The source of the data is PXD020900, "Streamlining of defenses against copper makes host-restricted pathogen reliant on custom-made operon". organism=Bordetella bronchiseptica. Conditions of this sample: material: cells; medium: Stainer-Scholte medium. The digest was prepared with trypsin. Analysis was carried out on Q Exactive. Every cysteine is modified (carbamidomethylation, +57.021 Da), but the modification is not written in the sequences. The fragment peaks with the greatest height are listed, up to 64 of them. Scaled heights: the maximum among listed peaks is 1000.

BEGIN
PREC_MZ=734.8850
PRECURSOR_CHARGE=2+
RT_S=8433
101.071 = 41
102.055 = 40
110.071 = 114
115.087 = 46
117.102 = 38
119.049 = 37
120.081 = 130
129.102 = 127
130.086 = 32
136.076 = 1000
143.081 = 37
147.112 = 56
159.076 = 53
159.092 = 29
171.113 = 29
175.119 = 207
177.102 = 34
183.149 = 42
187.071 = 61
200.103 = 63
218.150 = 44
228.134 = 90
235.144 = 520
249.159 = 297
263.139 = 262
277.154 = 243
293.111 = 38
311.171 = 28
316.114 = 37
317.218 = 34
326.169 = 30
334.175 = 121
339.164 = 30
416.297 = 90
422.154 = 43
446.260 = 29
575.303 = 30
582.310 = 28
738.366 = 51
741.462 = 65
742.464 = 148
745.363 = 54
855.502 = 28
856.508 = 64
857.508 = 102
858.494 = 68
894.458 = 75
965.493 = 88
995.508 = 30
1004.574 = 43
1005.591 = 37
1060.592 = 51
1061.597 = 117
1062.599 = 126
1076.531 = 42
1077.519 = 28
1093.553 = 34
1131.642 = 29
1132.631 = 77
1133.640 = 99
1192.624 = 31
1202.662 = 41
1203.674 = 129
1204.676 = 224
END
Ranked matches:
1. IYVQAGVYEEVAK - confident, 99%
Chemical formula: C68H105N15O21 | Theoretical neutral mass: 1467.7609 Da | Backbone bonds with an ion: 9 of 12 | Protein: Succinate-semialdehyde dehydrogenase [NAD(P)+] (L490_1587, A0ABR4RCX0) | Position in protein: 300-312 | Protein's organism: Bordetella bronchiseptica | Measured neutral mass: 1467.755 Da
Peaks accounted for: 147.112 = y1, 218.150 = y2, 317.218 = y3, 446.260 = y4, 575.303 = y5, 738.366 = y6, 965.493 = y9, 1093.553 = y10, 1192.624 = y11, 277.154 = b2, 129.102 = y1-H2O, 130.086 = y1-NH3, 1076.531 = y10-NH3, 249.159 = a2, 228.134 = int AGV, 422.154 = int YEE, 101.071 = Imm-Q, 102.055 = Imm-E, 136.076 = Imm-Y